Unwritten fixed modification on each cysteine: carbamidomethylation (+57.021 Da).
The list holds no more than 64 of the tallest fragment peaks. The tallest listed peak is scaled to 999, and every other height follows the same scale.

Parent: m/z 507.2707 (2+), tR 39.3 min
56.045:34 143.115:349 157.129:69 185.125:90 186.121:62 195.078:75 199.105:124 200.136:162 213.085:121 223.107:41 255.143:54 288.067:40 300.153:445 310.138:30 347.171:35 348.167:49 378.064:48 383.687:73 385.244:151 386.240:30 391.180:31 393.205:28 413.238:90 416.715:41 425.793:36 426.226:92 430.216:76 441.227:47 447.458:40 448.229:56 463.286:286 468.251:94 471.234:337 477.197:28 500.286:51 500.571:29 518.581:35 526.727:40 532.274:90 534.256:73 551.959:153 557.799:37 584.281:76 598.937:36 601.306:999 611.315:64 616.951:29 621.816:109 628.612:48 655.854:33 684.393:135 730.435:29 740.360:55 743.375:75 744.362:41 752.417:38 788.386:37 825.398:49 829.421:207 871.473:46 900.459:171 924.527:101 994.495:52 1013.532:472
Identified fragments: 300.153 = b3 | 385.244 = a4 | 413.238 = b4 | 584.281 = y5-NH3 | 601.306 = y5 | 829.421 = y7 | 900.459 = y8 | 1013.532 = prec
Rank 1: IADIPNTNR, secure
Mods: none | Elemental formula: C42H72N14O15 | Calculated mass: 1012.5302 Da | Share of listed intensity explained: 39% | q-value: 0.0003 | Neutral mass: 1012.527 Da | Order not shown by the fragments: P5-R9

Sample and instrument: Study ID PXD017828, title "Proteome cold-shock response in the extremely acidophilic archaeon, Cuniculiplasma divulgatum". Organism(s): Cuniculiplasma divulgatum. Proteins were proteolysed with trypsin.